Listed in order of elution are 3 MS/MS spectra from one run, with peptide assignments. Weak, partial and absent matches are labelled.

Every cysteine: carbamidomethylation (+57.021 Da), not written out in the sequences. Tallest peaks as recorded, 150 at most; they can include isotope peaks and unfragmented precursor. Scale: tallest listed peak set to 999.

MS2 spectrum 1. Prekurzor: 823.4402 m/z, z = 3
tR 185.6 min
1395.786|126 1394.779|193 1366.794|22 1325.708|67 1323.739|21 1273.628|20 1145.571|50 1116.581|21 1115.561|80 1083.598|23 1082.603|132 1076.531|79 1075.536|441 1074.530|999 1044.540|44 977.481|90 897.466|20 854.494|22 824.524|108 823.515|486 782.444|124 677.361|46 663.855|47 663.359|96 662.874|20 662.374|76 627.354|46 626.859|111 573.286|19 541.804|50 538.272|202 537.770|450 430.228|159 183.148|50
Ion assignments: 677.361 is y6; 977.481 is y9 +GGW; 1074.530 is y10 +P; 537.770 is y10^2; 1145.571 is y11 +A; 573.286 is y11^2; 1273.628 is y13 +GA; 854.494 is b8; 1082.603 is b10 +ID; 541.804 is b10^2; 626.859 is b12^2 +LG; 1323.739 is b13 +A; 662.374 is b13^2; 1394.779 is b14 +A; 1366.794 is a14; 538.272 is y10^2 13C; 662.874 is b13^2 13C; 1075.536 is y10 13C; 1076.531 is y10 13C2; 1083.598 is b10 13C; 1395.786 is b14 13C
ID: LIRPGMSVIDLGAAPGGWSQVTSR (45%); or IIRPGMSVIDLGAAPGGWSQVTSR (45%)
Leucine and isoleucine cannot be told apart here.
Probably co-isolated: GVYPIAFDPAALPADK/2 at m/z 822.93, with 430.228 is y4; 782.444 is y8; 897.466 is y9; 1044.540 is y10; 1325.708 is y13

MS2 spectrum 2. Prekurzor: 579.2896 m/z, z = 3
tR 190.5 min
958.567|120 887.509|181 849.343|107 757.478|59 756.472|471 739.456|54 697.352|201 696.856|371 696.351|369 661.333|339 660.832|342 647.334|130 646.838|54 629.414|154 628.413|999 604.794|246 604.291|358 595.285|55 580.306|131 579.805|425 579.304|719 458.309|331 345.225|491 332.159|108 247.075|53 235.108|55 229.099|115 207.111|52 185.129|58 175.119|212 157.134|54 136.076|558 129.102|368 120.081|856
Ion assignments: 175.119 is y1 +R; 345.225 is y3 +GL; 458.309 is y4 +I; 628.413 is y6 +GL; 756.472 is y7 +Q; 887.509 is y8 +M; 247.075 is b2 +MD; 849.343 is b8; 207.111 is int YA-CO; 235.108 is int YA; 332.159 is int PYA; 136.076 is immonium Y; 629.414 is y6 13C; 757.478 is y7 13C
ID: MDPSSPYAMQGLIGLR (99%)
Calculated monoisotopic mass: 1734.8433 Da
Intensity explained: 42%
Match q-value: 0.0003

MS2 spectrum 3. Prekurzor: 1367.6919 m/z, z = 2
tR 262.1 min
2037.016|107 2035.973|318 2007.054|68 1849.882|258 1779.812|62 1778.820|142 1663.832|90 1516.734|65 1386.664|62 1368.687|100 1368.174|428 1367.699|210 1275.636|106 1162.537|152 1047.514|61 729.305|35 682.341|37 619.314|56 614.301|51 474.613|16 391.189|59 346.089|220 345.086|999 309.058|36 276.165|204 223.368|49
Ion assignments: 276.165 is y2 +TR; 391.189 is y3 +D; 619.314 is y5 +DI; 1047.514 is y8 +EWI; 1162.537 is y9 +D; 1275.636 is y10 +I; 1516.734 is y12 +IQ; 1663.832 is y13 +F; 1778.820 is y14 +D; 1849.882 is y15 +A; 2035.973 is y17 +SV; 1386.664 is y11-NH3; 682.341 is b7-NH3; 1779.812 is y14 13C
ID: LANGTEISVADFIQIDEWIDIDTR (90%)
Calculated monoisotopic mass: 2733.3497 Da
Intensity explained: 42%
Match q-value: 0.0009

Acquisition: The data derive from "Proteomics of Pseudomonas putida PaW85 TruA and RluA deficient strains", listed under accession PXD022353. Organism(s): Pseudomonas putida KT2440. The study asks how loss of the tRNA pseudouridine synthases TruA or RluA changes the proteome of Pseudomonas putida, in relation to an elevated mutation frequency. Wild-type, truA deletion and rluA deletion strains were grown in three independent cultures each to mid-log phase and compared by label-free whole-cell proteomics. Sample details: strain: PaW85 (KT2440 isogenic); material: whole cells; genotype: truA deletion; medium: M9 glucose + casamino acids; time: mid-log phase. Protease used: trypsin. Mass spectrometer used: LTQ Orbitrap XL.